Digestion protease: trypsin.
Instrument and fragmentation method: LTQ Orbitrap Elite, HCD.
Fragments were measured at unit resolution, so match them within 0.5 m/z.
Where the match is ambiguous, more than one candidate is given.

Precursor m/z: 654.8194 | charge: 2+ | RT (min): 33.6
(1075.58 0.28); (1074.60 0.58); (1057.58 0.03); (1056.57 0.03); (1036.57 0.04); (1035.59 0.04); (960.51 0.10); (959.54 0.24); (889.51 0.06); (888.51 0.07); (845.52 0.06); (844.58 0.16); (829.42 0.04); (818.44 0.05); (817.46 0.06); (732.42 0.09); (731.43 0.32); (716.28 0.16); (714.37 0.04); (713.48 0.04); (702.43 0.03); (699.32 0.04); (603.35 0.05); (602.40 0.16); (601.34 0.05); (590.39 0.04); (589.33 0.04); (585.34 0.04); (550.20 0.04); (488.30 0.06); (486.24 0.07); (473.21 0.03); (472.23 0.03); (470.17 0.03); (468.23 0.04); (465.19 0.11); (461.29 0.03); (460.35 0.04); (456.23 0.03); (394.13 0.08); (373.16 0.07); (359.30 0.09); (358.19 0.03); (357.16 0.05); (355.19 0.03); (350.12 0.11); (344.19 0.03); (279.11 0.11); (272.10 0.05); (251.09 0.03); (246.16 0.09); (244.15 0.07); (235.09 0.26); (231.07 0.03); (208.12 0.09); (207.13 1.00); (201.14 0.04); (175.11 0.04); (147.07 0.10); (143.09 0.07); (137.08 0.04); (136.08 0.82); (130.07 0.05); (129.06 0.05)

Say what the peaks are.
{"y1 +K": 147.07, "y2 +V": 246.16, "y3 +I": 359.30, "y4 +E": 488.30, "y5 +N": 602.40, "y6 +E": 731.43, "y7 +I": 844.58, "y8 +D": 959.54, "y9 +D": 1074.60, "b2 +AY": 235.09, "b3 +D": 350.12, "b4 +D": 465.19, "y1-H2O": 129.06, "y1-NH3": 130.07, "y5-NH3": 585.34, "y6-H2O": 713.48, "y9-H2O": 1056.57, "y9-NH3": 1057.58, "a2": 207.13, "imm(Y)": 136.08, "y5 isotope": 603.35, "y6 isotope": 732.42, "y7 isotope": 845.52, "y8 isotope": 960.51, "y9 isotope": 1075.58}

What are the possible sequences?
1. AYDDIENEIVK	99%

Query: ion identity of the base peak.
The peak at m/z 207.13 is assigned to a2, which represents the first 2 residues (AY), charge 1+, minus CO.